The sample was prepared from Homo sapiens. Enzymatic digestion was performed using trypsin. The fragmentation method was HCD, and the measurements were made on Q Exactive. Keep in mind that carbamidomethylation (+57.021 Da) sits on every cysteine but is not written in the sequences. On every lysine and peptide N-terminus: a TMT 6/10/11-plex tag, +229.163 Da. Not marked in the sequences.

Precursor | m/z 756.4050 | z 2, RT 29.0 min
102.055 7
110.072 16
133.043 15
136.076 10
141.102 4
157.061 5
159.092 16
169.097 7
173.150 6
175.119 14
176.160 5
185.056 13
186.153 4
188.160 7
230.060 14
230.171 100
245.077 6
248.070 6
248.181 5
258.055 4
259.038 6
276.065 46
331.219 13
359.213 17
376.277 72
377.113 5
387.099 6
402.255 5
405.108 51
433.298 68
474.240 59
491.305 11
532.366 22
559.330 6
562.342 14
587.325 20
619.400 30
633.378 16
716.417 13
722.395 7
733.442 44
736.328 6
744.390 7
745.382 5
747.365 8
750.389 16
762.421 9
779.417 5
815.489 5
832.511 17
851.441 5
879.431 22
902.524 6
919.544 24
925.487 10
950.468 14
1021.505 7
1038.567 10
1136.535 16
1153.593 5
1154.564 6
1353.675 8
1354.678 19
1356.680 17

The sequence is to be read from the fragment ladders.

Neutral mass 1510.795 Da (precursor m/z 756.4050, 2+).

Starting from water plus a proton (19.018), the y series reads from the C-terminus:
y1 376.277: +357.259 = K(+229.16)
y2 491.305: +115.028 = D
y3 562.342: +71.037 = A
y4 633.378: +71.036 = A
y5 762.421: +129.043 = E
y6 925.487: +163.066 = Y
y7 1038.567: +113.080 = L/I
y8 1153.593: +115.026 = D
Gap from the last y ion to MH+: 358.21 = E with the terminal +229.16

The b ions, taken from the N-terminus, build up from a proton (1.007):
b1 359.213: +358.206 = E with the terminal +229.16
b2 474.240: +115.027 = D
b3 587.325: +113.085 = L/I
b4 750.389: +163.064 = Y
b5 879.431: +129.042 = E
b6 950.468: +71.037 = A
b7 1021.505: +71.037 = A
b8 1136.535: +115.030 = D
The last b ion falls 357.26 short of MH+ minus water, which corresponds to K(+229.16)

The peptide that matches is EDLYEAADK, with a calculated mass of 1510.792 Da. The masses do not tell L from I, so that choice is not read from the ladders.

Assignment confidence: near certain
Peaks accounted for:
m/z 376.28: y1
m/z 491.31: y2
m/z 562.34: y3
m/z 633.38: y4
m/z 762.42: y5
m/z 925.49: y6
m/z 1038.57: y7
m/z 1153.59: y8
m/z 359.21: b1
m/z 474.24: b2
m/z 587.33: b3
m/z 750.39: b4
m/z 879.43: b5
m/z 950.47: b6
m/z 1021.51: b7
m/z 1136.54: b8
m/z 331.22: a1
m/z 559.33: a3
m/z 722.40: a4
m/z 851.44: a5
m/z 102.06: immonium E
m/z 136.08: immonium Y
m/z 230.17: cleaved tag